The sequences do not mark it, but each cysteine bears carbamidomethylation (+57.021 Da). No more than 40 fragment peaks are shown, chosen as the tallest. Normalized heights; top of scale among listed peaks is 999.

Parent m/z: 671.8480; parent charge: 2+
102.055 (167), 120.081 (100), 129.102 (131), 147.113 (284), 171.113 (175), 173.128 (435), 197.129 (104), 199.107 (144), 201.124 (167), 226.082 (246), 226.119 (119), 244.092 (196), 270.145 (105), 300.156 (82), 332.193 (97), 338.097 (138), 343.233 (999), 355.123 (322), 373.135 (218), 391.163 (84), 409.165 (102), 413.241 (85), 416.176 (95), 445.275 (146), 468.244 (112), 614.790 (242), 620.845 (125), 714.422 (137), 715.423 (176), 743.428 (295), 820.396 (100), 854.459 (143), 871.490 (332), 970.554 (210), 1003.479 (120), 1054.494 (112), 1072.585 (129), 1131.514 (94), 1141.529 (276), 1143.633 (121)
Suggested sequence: ENEVQTDAIPVK (confident, 99%)
Molecular formula: C57H95N15O22
Error: +2.9 ppm
Intensity explained: 51%
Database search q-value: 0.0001
Stretches of unproven order: E1-N2, T6-I9, P10-V11
Assignments:
102.055,a1+
129.102,y1-H2O+
147.113,y1+
197.129,internal PV
226.082,b2-H2O+
244.092,b2+
300.156,internal DAI
343.233,y3+
355.123,b3-H2O+
373.135,b3+
416.176,internal QTDA
743.428,y7+
854.459,y8-NH3+
871.490,y8+
970.554,y9+

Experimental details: Proteins were cut into peptides with trypsin. The experiment used HCD for fragmentation.